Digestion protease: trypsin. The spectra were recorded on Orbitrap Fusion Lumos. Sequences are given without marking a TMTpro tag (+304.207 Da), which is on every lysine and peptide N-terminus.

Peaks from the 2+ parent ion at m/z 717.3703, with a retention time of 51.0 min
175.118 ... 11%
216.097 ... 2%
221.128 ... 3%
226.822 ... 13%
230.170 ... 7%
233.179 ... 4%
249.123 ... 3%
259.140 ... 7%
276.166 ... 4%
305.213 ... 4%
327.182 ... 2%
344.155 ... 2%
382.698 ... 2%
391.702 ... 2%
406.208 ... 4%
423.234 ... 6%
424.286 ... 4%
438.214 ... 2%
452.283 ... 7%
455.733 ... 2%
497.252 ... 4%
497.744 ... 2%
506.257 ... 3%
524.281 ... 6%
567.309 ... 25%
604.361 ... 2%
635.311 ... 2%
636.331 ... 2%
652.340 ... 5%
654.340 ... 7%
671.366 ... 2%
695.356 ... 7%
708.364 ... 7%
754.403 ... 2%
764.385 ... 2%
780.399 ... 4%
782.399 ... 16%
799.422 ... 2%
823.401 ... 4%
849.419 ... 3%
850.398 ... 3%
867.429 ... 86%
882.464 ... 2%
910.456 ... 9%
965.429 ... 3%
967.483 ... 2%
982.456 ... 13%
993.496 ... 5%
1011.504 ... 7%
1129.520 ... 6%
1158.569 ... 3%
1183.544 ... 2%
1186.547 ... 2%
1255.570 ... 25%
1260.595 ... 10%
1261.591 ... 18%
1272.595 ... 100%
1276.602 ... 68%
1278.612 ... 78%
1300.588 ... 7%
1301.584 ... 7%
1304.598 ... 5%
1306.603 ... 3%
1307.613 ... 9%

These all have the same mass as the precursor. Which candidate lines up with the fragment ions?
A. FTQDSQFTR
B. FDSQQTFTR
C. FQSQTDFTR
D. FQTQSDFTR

FDSQQTFTR, listed as B. Matched b and y ions stand at 7 for A, 15 for B, 7 for C and 7 for D.

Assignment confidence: very strong, 99%
Fragment matches: y1 (175.118) | y2-NH3 (259.140) | y2 (276.166) | tag ion (305.213) | internal-SQQ (344.155) | y3-NH3 (406.208) | y3 (423.234) | a1 (424.286) | b1 (452.283) | y4 (524.281) | b2 (567.309) | y5-NH3 (635.311) | b3-H2O (636.331) | y5 (652.340) | b3 (654.340) | precursor-H2O^2 (708.364) | a4 (754.403) | b4-H2O (764.385) | y6 (780.399) | b4 (782.399) | y7-H2O (849.419) | y7-NH3 (850.398) | y7 (867.429) | a5 (882.464) | b5 (910.456) | y8-NH3 (965.429) | y8 (982.456) | b6-H2O (993.496) | b6 (1011.504) | b7 (1158.569)